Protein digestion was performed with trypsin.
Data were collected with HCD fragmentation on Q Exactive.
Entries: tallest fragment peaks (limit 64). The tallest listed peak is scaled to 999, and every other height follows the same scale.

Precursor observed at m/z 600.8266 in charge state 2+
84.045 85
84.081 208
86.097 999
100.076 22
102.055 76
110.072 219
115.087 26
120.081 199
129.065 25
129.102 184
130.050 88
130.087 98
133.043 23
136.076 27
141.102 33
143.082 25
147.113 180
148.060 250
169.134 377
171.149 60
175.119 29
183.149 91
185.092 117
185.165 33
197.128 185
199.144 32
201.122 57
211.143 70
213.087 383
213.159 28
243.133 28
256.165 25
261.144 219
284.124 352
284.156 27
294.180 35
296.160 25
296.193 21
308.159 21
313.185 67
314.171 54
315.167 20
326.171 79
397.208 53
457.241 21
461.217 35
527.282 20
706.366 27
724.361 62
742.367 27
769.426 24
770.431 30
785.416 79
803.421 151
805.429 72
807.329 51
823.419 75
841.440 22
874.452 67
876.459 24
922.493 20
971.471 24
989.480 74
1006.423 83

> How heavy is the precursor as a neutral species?
That works out to 1199.639 Da: (m/z − 1.00728) × 2.

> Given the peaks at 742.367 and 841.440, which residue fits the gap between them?
A gap of 99.073 fits valine (V), residue mass 99.068.

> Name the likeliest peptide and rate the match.
AALEAAGGTVVLE [near certain]

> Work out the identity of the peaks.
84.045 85 E-H2O immonium
84.081 208 ?
86.097 999 L/I immonium
100.076 22 ?
102.055 76 E immonium
110.072 219 ?
115.087 26 a2
120.081 199 ?
129.065 25 ?
129.102 184 ?
130.050 88 y1-H2O
130.087 98 ?
133.043 23 ?
136.076 27 ?
141.102 33 ?
143.082 25 b2
147.113 180 ?
148.060 250 y1
169.134 377 ?
171.149 60 ?
175.119 29 ?
183.149 91 ?
185.092 117 ?
185.165 33 ?
197.128 185 ?
199.144 32 ?
201.122 57 ?
211.143 70 ?
213.087 383 ?
213.159 28 ?
243.133 28 y2-H2O
256.165 25 b3
261.144 219 y2
284.124 352 ?
284.156 27 ?
294.180 35 ?
296.160 25 int ALE-H2O
296.193 21 ?
308.159 21 ?
313.185 67 ?
314.171 54 int ALE
315.167 20 int GGTV
326.171 79 ?
397.208 53 ?
457.241 21 ?
461.217 35 ?
527.282 20 b6
706.366 27 ?
724.361 62 b9-H2O
742.367 27 b9
769.426 24 ?
770.431 30 ?
785.416 79 ?
803.421 151 ?
805.429 72 ?
807.329 51 ?
823.419 75 ?
841.440 22 b10
874.452 67 ?
876.459 24 ?
922.493 20 b11-H2O
971.471 24 ?
989.480 74 ?
1006.423 83 ?

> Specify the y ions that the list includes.
y1 and y2.

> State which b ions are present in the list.
b2, b3, b6, b9 and b10.

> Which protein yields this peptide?
Large ribosomal subunit protein bL12m (MRPL12, A0A674GNU7), residues 180 to 192; the same sequence is also encoded elsewhere (other genes: 2).

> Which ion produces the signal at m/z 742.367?
The annotation at m/z 742.367 is b9, which stands for the first 9 residues (AALEAAGGT), charge 1+.